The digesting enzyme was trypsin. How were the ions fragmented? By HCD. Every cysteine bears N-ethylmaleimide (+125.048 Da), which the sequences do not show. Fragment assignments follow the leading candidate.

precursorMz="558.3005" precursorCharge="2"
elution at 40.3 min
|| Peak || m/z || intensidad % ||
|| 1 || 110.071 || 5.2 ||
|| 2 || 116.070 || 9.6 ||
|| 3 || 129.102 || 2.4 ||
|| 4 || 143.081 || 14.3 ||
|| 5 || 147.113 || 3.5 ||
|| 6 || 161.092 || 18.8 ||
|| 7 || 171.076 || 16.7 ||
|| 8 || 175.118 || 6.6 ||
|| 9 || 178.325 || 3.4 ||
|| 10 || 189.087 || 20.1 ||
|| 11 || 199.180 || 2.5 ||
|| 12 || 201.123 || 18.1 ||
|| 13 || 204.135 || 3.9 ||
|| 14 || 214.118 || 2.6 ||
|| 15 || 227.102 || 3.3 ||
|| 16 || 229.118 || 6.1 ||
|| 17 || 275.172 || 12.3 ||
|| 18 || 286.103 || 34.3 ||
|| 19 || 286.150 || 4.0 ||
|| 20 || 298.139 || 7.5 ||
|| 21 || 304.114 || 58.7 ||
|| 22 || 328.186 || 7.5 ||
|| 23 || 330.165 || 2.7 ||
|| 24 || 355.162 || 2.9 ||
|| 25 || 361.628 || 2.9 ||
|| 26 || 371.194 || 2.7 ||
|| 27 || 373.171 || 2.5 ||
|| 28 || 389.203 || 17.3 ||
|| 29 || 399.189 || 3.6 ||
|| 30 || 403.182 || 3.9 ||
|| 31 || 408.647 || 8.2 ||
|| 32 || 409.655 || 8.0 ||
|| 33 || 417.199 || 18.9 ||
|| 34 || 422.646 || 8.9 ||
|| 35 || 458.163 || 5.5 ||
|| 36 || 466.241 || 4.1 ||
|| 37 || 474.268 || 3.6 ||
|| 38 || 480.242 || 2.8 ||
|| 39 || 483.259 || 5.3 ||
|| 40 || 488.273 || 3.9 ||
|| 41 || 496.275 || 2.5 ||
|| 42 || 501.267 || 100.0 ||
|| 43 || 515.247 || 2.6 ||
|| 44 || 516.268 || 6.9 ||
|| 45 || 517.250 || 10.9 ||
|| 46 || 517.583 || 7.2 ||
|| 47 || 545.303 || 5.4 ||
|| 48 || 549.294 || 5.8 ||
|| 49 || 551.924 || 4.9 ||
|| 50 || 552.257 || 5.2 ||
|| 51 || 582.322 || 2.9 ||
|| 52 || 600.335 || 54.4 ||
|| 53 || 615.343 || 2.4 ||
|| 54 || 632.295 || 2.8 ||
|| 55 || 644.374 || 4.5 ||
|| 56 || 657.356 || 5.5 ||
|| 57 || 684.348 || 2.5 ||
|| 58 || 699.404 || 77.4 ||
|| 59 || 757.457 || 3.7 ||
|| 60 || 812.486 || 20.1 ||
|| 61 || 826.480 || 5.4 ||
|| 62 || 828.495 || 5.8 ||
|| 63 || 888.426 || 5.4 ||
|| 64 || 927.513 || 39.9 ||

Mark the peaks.
129.10,y1-H2O
147.11,y1
161.09,a2
171.08,b2-H2O
189.09,b2
201.12,int DI-CO
204.14,y2
227.10,int PE
229.12,int DI
275.17,y3
286.10,b3-H2O
298.14,int PEA
304.11,b3
328.19,int DIV
330.17,int TDI
355.16,int PEAG
389.20,a4
399.19,b4-H2O
417.20,b4
483.26,y5-H2O
488.27,a5
501.27,y5
516.27,b5
549.29,parent-H2O(2+)
582.32,y6-H2O
600.34,y6
699.40,y7
812.49,y8
927.51,y9

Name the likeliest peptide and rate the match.
* STDIVVPEAGK, very strong, 99%

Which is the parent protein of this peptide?
isocitrate dehydrogenase (NADP(+)) (Rt10032_c14g5356, A0A511KLT1, Rhodotorula toruloides), residues 247 to 257 (other genes whose proteins hold it: 3).